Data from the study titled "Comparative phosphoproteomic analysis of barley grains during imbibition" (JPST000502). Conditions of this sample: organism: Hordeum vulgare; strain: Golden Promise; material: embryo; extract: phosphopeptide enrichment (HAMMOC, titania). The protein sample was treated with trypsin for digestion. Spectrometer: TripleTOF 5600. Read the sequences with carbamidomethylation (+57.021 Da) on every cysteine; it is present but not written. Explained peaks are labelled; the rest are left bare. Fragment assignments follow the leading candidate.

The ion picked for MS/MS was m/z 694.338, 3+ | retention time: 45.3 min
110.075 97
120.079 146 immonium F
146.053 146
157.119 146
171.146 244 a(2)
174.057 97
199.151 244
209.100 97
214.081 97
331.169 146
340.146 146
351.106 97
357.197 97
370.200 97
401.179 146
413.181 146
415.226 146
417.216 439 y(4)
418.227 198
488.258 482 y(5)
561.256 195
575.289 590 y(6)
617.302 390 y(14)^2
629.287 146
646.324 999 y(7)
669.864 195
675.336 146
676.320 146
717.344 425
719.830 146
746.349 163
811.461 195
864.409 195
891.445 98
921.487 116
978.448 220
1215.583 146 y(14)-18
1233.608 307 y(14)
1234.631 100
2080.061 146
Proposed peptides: {"VVVSESGW[Trp->Kynurenin]PSAGGFAASAGNAR": 0.35}